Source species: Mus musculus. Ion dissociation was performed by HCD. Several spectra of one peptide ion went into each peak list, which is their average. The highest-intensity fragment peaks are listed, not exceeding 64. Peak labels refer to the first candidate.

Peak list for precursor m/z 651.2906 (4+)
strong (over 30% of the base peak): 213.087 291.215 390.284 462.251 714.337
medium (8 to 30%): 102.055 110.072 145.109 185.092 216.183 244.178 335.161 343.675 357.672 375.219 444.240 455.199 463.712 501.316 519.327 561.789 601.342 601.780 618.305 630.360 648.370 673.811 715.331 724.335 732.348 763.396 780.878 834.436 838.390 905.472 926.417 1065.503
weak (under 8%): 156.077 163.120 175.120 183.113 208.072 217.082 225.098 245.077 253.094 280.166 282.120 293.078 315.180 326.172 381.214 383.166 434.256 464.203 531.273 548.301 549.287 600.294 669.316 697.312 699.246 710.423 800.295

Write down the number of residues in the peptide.
21 residues in total.

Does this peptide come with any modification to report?
Yes, record an iTRAQ 4-plex tag on the N-terminus, phosphorylation on S5, carbamidomethylation on C14 and an iTRAQ 4-plex tag on K21.

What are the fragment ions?
* 102.055 = Imm-E
* 110.072 = Imm-H
* 145.109 = tag ion
* 185.092 = int(PD-CO)
* 213.087 = int(PD)
* 216.183 = a1
* 217.082 = int(DE-CO)
* 225.098 = int(SH)
* 244.178 = b1
* 245.077 = int(DE)
* 282.120 = int(GSH)
* 291.215 = y1
* 326.172 = int(PDL)
* 375.219 = b2
* 383.166 = int(TGSH)
* 390.284 = y2
* 434.256 = a3
* 444.240 = b3-H2O
* 462.251 = b3
* 501.316 = y3-H2O
* 519.327 = y3
* 531.273 = b4-H2O
* 549.287 = b4
* 601.780 = y9^2
* 618.305 = b5-H3PO4
* 630.360 = y4-H2O
* 648.370 = y4
* 673.811 = y11^2
* 715.331 = y12-H2O^2
* 724.335 = y12^2
* 732.348 = b6-H3PO4
* 763.396 = y5
* 780.878 = y13^2
* 834.436 = y6
* 838.390 = y14^2
* 905.472 = y7
* 1065.503 = y8

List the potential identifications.
[iTRAQ4plex]-VMSSS[Phospho]NPDLTGSHC[Carbamidomethyl]AADEEVK[iTRAQ4plex]
Match confidence: 85%
Could also be: [iTRAQ4plex]-VMSS[Phospho]SNPDLTGSHC[Carbamidomethyl]AADEEVK[iTRAQ4plex] (10%)
The fragments leave the site open.

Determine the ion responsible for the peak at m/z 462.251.
At m/z 462.251: b3, corresponding to the first 3 residues (VMS), charge 1+.

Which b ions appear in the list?
b1, b2, b3 and b4.